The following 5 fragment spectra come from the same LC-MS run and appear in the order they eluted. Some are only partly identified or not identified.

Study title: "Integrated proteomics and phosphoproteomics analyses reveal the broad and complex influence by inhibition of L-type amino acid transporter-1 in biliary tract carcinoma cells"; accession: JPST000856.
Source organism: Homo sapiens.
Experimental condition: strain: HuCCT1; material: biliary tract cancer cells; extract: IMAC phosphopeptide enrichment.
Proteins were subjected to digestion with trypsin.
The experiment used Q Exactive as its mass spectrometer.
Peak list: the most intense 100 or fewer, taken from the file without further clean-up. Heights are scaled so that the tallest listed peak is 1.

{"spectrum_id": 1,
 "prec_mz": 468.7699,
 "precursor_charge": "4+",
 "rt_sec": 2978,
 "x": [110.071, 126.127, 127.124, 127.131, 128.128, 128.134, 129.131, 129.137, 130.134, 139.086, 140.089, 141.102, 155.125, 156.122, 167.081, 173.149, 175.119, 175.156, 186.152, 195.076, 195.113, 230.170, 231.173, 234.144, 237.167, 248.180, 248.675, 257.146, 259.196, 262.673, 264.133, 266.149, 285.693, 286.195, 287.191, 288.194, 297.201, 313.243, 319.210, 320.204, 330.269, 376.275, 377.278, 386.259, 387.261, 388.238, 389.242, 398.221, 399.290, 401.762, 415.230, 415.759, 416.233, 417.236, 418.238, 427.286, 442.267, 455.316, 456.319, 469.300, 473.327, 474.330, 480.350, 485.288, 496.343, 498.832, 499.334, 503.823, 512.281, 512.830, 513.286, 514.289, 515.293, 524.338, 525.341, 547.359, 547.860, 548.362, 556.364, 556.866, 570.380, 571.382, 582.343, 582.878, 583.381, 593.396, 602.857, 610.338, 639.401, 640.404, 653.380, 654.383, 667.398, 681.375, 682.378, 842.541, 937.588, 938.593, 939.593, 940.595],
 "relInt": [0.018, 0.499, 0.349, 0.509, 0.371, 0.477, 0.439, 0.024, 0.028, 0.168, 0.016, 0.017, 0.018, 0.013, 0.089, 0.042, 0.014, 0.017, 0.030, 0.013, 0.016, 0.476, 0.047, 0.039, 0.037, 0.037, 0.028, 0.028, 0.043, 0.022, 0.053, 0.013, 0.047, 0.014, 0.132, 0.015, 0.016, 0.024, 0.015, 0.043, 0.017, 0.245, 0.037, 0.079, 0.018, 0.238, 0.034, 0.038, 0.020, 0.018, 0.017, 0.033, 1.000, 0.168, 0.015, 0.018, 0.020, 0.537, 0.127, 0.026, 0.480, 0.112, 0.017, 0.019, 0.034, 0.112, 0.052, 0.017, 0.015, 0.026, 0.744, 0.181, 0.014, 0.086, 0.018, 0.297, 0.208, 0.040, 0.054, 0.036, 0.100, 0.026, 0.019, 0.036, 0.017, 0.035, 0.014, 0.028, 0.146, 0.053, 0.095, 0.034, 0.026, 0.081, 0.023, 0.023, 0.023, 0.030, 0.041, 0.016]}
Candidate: [TMT6plex]-GEPPAPK[TMT6plex]S[Phospho]PPK[TMT6plex], 99%
Precursor mass error: -1.1 ppm
Explained intensity: 86%
Measured neutral mass: 1871.050 Da
Peak annotations:
376.275  y1
473.327  y2
237.167  y2++
570.380  y3
285.693  y3++
287.191  b1
416.233  b2
513.286  b3
610.338  b4
681.375  b5
455.316  y2-H2O
639.401  y4-H3PO4
320.204  y4-H3PO4++
498.832  y5-H3PO4++
547.359  y6-H3PO4++
582.878  y7-H3PO4++
398.221  b2-H2O
602.857  b8-H3PO4++
259.196  a1
388.238  a2
485.288  a3
582.343  a4
653.380  a5
195.113  int. PP
266.149  int. PPA
230.170  intact tag
126.127  reporter
127.124  reporter
127.131  reporter
128.128  reporter
128.134  reporter
129.131  reporter
129.137  reporter
130.134  reporter
231.173  intact tag isotope
286.195  y3++ isotope
288.194  b1 isotope
377.278  y1 isotope
389.242  a2 isotope
417.236  b2 isotope
418.238  b2 2nd isotope
456.319  y2-H2O isotope
474.330  y2 isotope
499.334  y5-H3PO4++ isotope
514.289  b3 isotope
515.293  b3 2nd isotope
547.860  y6-H3PO4++ isotope
548.362  y6-H3PO4++ 2nd isotope
571.382  y3 isotope
583.381  y7-H3PO4++ isotope
640.404  y4-H3PO4 isotope
654.383  a5 isotope
682.378  b5 isotope

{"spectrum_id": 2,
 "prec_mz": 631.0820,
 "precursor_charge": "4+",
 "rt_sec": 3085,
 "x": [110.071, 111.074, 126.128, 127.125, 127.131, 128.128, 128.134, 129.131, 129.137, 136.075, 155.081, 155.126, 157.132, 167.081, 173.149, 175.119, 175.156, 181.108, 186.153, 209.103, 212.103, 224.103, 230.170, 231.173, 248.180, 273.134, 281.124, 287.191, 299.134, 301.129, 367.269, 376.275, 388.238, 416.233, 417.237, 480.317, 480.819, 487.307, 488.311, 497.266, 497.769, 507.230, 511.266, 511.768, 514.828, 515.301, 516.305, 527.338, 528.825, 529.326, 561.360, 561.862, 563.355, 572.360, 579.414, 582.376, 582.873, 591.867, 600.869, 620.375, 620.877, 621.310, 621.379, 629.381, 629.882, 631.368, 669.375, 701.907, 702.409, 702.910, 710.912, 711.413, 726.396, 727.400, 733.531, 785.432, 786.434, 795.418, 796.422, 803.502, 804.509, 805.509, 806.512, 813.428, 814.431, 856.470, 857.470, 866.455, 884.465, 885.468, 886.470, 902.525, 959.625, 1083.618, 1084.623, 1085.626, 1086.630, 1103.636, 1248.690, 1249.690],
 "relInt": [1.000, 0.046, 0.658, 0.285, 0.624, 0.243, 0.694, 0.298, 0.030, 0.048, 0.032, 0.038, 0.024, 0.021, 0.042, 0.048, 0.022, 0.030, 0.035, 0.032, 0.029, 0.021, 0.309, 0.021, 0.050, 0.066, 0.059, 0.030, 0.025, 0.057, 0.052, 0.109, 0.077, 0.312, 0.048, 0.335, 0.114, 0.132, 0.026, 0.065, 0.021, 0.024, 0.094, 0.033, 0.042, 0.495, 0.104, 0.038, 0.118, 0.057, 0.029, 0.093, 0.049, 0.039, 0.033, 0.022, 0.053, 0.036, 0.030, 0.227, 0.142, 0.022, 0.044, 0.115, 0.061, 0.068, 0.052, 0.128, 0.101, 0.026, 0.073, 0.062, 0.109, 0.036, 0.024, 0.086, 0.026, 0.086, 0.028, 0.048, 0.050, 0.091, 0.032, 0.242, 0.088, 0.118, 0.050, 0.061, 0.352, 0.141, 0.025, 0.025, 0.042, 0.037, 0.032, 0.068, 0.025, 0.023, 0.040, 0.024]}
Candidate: [TMT6plex]-GEVPGGSAHYGGPS[Phospho]PEK[TMT6plex]K[TMT6plex], 99%
Precursor mass error: +0.3 ppm
Explained intensity: 83%
Measured neutral mass: 2520.299 Da
Peak annotations:
376.275  y1
733.531  y2
367.269  y2++
959.625  y4
480.317  y4++
287.191  b1
416.233  b2
515.301  b3
669.375  b5
726.396  b6
813.428  b7
884.465  b8
511.266  b9++
621.310  b11++
514.828  y5-H3PO4++
563.355  y6-H3PO4++
591.867  y7-H3PO4++
620.375  y8-H3PO4++
701.907  y9-H3PO4++
795.418  b7-H2O
866.455  b8-H2O
388.238  a2
487.307  a3
785.432  a7
856.470  a8
155.081  int. PG
181.108  int. AH-CO
209.103  int. AH
212.103  int. PGG
273.134  int. HY-CO
299.134  int. PGGS
301.129  int. HY
507.230  int. PGGSAH
110.071  H immonium
136.075  Y immonium
230.170  intact tag
126.128  reporter
127.125  reporter
127.131  reporter
128.128  reporter
128.134  reporter
129.131  reporter
129.137  reporter
111.074  H immonium isotope
231.173  intact tag isotope
417.237  b2 isotope
480.819  y4++ isotope
488.311  a3 isotope
511.768  b9++ isotope
516.305  b3 isotope
620.877  y8-H3PO4++ isotope
621.379  y8-H3PO4++ 2nd isotope
702.409  y9-H3PO4++ isotope
702.910  y9-H3PO4++ 2nd isotope
727.400  b6 isotope
786.434  a7 isotope
796.422  b7-H2O isotope
814.431  b7 isotope
857.470  a8 isotope
885.468  b8 isotope
886.470  b8 2nd isotope

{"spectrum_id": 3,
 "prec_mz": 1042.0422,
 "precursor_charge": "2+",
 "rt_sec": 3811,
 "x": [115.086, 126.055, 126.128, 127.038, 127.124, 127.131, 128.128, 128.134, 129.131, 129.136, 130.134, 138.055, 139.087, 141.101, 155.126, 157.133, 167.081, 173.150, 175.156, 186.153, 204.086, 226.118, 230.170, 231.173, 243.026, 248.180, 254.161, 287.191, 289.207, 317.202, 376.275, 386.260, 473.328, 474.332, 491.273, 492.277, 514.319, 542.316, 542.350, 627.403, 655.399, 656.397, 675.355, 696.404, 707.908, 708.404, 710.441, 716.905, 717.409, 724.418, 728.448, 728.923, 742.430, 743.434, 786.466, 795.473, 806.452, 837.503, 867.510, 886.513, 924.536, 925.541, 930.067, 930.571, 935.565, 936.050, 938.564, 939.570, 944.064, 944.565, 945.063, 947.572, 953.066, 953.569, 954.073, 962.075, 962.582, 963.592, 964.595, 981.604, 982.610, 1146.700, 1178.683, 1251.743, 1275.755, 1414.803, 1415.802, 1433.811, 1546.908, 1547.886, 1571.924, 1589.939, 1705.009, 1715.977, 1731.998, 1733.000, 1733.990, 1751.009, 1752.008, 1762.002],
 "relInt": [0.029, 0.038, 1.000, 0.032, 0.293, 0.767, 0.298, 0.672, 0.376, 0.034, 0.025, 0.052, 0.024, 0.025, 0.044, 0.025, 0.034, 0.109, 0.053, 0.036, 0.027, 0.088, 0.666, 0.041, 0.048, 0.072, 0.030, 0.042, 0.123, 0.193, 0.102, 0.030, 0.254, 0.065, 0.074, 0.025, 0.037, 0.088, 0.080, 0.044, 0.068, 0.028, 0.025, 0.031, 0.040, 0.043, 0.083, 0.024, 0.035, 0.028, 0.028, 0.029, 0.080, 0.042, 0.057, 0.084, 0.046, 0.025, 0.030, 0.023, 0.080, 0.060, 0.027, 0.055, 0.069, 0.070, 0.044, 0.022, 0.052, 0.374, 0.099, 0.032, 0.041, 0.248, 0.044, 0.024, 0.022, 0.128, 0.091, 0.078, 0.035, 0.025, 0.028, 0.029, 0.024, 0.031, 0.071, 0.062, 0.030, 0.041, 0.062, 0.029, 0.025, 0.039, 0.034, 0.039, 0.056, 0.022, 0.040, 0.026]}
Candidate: [TMT6plex]-SPQLSLS[Phospho]PRPAS[Phospho]PK[TMT6plex], 99%
Precursor mass error: +0.8 ppm
Explained intensity: 63%
Measured neutral mass: 2082.070 Da
Peak annotations:
376.275  y1
473.328  y2
317.202  b1
542.316  b3
655.399  b4
742.430  b5
542.350  y3-H3PO4
710.441  y5-H3PO4
963.592  y7-H3PO4
724.418  b5-H2O
837.503  b6-H2O
924.536  b7-H3PO4
289.207  a1
386.260  a2
514.319  a3
627.403  a4
230.170  intact tag
126.128  reporter
127.124  reporter
127.131  reporter
128.128  reporter
128.134  reporter
129.131  reporter
129.136  reporter
130.134  reporter
231.173  intact tag isotope
474.332  y2 isotope
656.397  b4 isotope
743.434  b5 isotope
925.541  b7-H3PO4 isotope
964.595  y7-H3PO4 isotope

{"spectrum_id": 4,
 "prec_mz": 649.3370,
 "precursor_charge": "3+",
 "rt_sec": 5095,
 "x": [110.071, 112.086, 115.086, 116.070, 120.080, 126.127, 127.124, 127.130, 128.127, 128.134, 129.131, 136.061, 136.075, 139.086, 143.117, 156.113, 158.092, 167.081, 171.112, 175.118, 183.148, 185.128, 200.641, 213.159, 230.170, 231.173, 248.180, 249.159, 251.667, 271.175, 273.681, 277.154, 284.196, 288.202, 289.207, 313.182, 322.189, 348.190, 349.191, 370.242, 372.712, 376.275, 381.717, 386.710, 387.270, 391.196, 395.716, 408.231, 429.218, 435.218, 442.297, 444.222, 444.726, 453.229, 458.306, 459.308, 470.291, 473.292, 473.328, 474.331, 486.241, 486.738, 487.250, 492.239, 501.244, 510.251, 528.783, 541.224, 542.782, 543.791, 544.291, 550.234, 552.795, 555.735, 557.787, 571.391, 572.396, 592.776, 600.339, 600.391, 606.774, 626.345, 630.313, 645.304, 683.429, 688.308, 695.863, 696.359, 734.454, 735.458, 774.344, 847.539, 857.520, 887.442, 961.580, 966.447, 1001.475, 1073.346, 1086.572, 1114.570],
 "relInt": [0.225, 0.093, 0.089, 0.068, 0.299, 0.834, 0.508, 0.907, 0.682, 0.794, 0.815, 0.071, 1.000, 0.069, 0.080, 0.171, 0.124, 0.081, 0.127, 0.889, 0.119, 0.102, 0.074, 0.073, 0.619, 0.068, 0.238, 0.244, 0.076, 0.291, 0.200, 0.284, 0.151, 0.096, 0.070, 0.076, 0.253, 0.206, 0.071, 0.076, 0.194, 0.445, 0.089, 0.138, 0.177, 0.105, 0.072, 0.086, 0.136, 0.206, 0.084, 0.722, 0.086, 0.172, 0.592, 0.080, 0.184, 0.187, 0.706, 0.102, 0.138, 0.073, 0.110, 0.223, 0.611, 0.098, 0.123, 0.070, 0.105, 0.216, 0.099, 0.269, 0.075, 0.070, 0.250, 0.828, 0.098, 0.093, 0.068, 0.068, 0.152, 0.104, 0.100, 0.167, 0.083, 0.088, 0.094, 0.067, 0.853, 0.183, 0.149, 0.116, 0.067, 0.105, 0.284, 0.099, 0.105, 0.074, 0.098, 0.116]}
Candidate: [TMT6plex]-RTSS[Phospho]EDNLYLAVLR, 95%
Precursor mass error: +1.0 ppm
Explained intensity: 70%
Measured neutral mass: 1944.989 Da
Peak annotations:
175.118  y1
288.202  y2
387.270  y3
458.306  y4
571.391  y5
734.454  y6
847.539  y7
961.580  y8
550.234  b7++
606.774  b8++
688.308  b9++
158.092  y1-NH3
271.175  y2-NH3
370.242  y3-NH3
470.291  b2-NH3
322.189  b4-H3PO4++
386.710  b5-H3PO4++
887.442  b6-H3PO4
444.222  b6-H3PO4++
1001.475  b7-H3PO4
501.244  b7-H3PO4++
541.224  b7-H2O++
1114.570  b8-H3PO4
557.787  b8-H3PO4++
695.863  b10-H3PO4++
143.117  int. AV-CO
171.112  int. AV
185.128  int. LA
213.159  int. VL
249.159  int. LY-CO
277.154  int. LY
284.196  int. LAV
348.190  int. YLA
391.196  int. NLY
112.086  R-NH3 immonium
136.075  Y immonium
230.170  intact tag
126.127  reporter
127.124  reporter
127.130  reporter
128.127  reporter
128.134  reporter
129.131  reporter
231.173  intact tag isotope
349.191  int. YLA isotope
444.726  b6-H3PO4++ isotope
459.308  y4 isotope
572.396  y5 isotope
696.359  b10-H3PO4++ isotope
735.458  y6 isotope

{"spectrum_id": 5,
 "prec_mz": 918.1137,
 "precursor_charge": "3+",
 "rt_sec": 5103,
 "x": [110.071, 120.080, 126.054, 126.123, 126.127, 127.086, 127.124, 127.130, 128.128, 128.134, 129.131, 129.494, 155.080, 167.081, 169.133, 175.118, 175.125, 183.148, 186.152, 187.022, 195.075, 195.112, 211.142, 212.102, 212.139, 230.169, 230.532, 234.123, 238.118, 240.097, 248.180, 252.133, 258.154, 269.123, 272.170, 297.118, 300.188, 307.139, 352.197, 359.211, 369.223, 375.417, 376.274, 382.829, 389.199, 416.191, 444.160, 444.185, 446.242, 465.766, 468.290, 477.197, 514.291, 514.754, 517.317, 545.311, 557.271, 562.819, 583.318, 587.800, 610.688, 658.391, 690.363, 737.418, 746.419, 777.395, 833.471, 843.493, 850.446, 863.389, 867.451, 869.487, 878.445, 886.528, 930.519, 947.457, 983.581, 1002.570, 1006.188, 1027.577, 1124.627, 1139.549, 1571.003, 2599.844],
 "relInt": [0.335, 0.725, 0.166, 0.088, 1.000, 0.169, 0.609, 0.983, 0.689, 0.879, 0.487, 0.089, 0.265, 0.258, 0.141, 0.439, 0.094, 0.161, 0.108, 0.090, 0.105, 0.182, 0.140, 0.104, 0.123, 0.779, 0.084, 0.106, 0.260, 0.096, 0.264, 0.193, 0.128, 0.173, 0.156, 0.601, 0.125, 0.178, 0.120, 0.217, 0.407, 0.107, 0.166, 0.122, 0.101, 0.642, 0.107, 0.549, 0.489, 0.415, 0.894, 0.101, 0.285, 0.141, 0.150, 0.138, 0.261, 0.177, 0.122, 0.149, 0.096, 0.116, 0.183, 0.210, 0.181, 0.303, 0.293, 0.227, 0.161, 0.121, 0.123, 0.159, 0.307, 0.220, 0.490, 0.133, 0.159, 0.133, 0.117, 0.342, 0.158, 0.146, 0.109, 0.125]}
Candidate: [TMT6plex]-ESPFSTSAS[Phospho]PLLSGSQHFDVPPR, 60%; [TMT6plex]-ESPFSTS[Phospho]ASPLLSGSQHFDVPPR, 20%; [TMT6plex]-ESPFSTSASPLLS[Phospho]GSQHFDVPPR, 10%
The doubt is over which residue is modified.
Measured neutral mass: 2751.319 Da
Peak annotations (top candidate):
175.118  y1
272.170  y2
369.223  y3
468.290  y4
583.318  y5
1139.549  y10
359.211  b1
446.242  b2
690.363  b4
777.395  b5
878.445  b6
352.197  y3-NH3
947.457  b7-H2O
850.446  a6
110.071  H immonium
120.080  F immonium
230.169  intact tag
126.123  reporter
126.127  reporter
127.124  reporter
127.130  reporter
128.128  reporter
128.134  reporter
129.131  reporter